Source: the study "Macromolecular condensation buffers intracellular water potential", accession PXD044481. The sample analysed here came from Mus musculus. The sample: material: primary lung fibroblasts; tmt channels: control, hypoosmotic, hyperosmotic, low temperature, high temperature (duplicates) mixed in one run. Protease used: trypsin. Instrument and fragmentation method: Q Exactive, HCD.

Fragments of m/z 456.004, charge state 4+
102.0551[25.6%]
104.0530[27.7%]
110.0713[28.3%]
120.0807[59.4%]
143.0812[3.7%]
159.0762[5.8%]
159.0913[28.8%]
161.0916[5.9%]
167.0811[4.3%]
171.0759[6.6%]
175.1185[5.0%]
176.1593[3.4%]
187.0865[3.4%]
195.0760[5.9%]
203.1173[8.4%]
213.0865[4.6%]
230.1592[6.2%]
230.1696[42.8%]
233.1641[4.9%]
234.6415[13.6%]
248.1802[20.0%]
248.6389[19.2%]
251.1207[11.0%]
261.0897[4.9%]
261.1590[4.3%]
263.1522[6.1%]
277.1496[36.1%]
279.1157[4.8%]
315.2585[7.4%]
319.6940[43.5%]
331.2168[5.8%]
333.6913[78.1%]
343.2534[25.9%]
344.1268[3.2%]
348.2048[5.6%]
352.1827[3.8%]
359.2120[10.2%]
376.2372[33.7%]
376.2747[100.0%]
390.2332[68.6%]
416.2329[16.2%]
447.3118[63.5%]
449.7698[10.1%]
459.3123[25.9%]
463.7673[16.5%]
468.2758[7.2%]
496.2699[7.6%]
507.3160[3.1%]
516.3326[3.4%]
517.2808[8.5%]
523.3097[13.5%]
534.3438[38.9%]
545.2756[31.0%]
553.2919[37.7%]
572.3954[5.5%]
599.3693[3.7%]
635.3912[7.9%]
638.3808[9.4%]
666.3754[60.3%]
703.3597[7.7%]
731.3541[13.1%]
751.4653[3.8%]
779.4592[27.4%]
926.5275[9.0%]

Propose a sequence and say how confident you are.
[+229.1629]-EHGLIFMETSAK[+229.1629] 0.99

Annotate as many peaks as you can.
y1 376.2747, b4²⁺ 333.6913, b5²⁺ 390.2332, y2 447.3118, b4 666.3754, Imm-F 120.0807, intact tag 230.1696, y3 534.3438, b3 553.2919, b3²⁺ 277.1496, Imm-H 110.0713, Imm-M 104.0530, b5 779.4592, Imm-E 102.0551, b2²⁺ 248.6389, b6²⁺ 463.7673, FM-CO internal 251.1207, b1 359.2120, a4 638.3808, b6 926.5275, y4 635.3912, b2 496.2699, a2 468.2758, SA internal 159.0762, a1 331.2168, ME internal 261.0897, IF-CO internal 233.1641, FM internal 279.1157, IF internal 261.1590, a5 751.4653, y3-H2O 516.3326

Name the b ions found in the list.
b1, b2, b3, b4, b5 and b6.

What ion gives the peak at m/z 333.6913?
For m/z 333.6913, the assignment is b4²⁺: the first 4 residues (EHGL), charge 2+.

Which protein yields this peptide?
Ras-related protein Rab-2A (Rab2a, P53994), residues 140 to 151 (other genes whose proteins hold it: 1).